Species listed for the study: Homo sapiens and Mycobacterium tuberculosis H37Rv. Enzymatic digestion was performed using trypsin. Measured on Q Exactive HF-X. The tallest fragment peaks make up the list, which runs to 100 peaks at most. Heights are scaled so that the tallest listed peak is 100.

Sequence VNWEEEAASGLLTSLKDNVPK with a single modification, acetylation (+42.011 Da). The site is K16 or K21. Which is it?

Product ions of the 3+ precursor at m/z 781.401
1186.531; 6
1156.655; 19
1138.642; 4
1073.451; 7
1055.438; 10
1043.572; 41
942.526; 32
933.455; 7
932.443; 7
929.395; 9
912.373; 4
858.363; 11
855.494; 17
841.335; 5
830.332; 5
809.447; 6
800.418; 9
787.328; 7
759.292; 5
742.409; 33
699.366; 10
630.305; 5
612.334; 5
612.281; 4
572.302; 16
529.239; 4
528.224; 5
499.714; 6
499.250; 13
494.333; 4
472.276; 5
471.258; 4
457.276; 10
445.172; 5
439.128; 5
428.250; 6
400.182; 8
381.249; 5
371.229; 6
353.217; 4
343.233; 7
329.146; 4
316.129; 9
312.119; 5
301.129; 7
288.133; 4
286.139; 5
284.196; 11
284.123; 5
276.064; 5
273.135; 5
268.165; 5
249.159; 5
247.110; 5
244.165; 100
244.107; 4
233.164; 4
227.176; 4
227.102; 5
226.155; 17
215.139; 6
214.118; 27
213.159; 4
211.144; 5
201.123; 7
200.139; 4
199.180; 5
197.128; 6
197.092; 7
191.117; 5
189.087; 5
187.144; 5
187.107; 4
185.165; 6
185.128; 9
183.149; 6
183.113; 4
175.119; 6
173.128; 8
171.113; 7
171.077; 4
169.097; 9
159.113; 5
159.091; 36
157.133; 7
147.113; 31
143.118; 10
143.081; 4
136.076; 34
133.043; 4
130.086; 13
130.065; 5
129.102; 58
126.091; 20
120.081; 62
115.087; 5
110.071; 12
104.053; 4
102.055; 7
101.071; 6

It is K16, and not K21, that fits y1 at 147.113, y2 at 244.165 and y5 at 572.302. The modification is on K16: VNWEEEAASGLLTSLK[Acetyl]DNVPK.

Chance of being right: 90%
Fragment matches:
147.113 y1
244.165 y2
343.233 y3
457.276 y4
572.302 y5
742.409 y6
855.494 y7
428.250 y7++
942.526 y8
1043.572 y9
1156.655 y10
214.118 b2
529.239 b4
787.328 b6
858.363 b7
929.395 b8
1073.451 b10
1186.531 b11
129.102 y1-H2O
130.086 y1-NH3
226.155 y2-H2O
1138.642 y10-H2O
197.092 b2-NH3
841.335 b7-NH3
912.373 b8-NH3
1055.438 b10-H2O
115.087 AA-CO internal
143.081 AA internal
171.077 TS-H2O internal
171.113 GL internal
173.128 SL-CO internal
183.113 SL-H2O internal
187.144 LT-CO internal
189.087 TS internal
197.128 VP internal
199.180 LL-CO internal
201.123 SL internal
215.139 LT internal
227.176 LL internal
273.135 NW-CO internal
284.196 LK[Acetyl] internal
286.139 K[Acetyl]D internal
288.133 WE-CO internal
301.129 NW internal
316.129 WE internal
329.146 DNV internal
353.217 SLK[Acetyl]-H2O internal
371.229 SLK[Acetyl] internal
400.182 K[Acetyl]DN internal
445.172 WEE internal
472.276 TSLK[Acetyl] internal
499.250 K[Acetyl]DNV internal
102.055 imm E
126.091 imm K(ac)-NH3
143.118 imm K(ac)
159.091 imm W